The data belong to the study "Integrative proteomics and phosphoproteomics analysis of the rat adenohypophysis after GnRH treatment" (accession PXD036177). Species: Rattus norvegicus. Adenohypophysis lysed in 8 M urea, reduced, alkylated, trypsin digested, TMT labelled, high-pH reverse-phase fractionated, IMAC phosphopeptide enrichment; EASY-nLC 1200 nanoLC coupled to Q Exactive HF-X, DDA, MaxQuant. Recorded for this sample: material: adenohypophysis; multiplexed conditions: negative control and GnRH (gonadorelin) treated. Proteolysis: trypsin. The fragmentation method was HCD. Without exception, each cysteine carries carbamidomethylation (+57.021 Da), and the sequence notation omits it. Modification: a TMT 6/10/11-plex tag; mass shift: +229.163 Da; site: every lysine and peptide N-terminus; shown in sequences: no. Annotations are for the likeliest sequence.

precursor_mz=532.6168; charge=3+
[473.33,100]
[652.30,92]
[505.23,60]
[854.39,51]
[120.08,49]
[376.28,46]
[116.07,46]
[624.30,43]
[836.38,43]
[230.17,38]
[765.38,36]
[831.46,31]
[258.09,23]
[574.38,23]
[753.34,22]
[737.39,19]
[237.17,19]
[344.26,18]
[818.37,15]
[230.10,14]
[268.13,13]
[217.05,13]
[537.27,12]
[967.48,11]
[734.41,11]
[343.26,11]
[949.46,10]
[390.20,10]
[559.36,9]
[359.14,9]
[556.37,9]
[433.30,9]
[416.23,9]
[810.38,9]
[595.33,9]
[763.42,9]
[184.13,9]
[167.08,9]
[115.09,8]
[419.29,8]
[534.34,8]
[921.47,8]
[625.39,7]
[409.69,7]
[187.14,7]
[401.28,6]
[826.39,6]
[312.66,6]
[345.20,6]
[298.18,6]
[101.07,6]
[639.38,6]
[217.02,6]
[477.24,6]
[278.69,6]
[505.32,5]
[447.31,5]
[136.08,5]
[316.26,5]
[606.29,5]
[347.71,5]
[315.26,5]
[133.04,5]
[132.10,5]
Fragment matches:
376.28 y1 +K
473.33 y2 +P
237.17 y2^2
574.38 y3 +T
734.41 y4 +C
831.46 y5 +P
416.23 y5^2
345.20 b1 +D
505.23 b2 +C
652.30 b3 +F
765.38 b4 +I
556.37 y3-H2O
278.69 y3-H2O^2
477.24 a2
624.30 a3
737.39 a4
230.10 internal-PC-CO
258.09 internal-PC
359.14 internal-PCT
120.08 immonium F
133.04 immonium C(cam)
230.17 whole tag
ID: DCFIPCTPK 99%
Monoisotopic mass: 1594.8253 Da
Intensity explained: 58%
Backbone bonds with an ion: 8 of 8
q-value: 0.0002
Species: Rattus norvegicus
Measured neutral mass: 1594.829 Da